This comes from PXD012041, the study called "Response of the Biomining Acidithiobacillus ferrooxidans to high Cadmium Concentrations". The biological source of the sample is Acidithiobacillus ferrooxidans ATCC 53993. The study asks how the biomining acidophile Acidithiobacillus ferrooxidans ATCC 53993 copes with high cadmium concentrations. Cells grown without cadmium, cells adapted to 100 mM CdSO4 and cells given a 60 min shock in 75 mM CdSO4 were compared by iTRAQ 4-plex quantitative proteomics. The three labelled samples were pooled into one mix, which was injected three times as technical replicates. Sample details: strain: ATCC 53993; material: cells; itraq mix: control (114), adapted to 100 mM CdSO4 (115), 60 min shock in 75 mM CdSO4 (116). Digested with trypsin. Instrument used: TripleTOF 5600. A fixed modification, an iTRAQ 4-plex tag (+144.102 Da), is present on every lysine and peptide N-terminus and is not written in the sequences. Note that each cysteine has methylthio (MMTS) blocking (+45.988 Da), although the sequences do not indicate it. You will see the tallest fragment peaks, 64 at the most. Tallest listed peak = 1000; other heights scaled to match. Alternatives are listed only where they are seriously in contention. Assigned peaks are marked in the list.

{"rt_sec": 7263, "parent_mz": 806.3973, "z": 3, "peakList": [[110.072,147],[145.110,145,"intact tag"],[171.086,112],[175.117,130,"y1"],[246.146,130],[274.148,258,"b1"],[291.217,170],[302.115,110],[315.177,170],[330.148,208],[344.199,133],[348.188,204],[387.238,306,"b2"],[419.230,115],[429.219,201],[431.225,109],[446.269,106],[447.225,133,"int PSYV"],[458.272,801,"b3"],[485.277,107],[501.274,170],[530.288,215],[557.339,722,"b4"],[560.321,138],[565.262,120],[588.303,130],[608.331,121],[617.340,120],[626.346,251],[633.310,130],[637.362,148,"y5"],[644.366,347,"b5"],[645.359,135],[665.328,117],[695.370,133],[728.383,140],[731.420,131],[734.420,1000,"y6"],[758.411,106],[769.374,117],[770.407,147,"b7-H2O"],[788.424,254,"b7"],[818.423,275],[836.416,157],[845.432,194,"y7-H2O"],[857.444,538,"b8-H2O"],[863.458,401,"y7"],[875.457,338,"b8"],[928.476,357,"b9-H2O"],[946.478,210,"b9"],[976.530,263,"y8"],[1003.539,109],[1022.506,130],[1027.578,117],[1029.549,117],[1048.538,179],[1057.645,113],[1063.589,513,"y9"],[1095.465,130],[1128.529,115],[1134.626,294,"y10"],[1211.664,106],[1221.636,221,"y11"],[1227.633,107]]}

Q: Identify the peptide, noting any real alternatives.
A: EIAVSSGSACTSASLEPSYVLR
ID confidence: 0.99

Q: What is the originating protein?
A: Cysteine desulfurase IscS (iscS, A0A2W1KIH7), residues 336 to 357.

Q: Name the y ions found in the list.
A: y1, y5, y6, y7, y8, y9, y10 and y11.

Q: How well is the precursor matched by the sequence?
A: The calculated m/z equals 806.3985; accordingly, the error equals -1.5 ppm.

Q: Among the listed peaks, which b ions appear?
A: b1, b2, b3, b4, b5, b7, b8 and b9.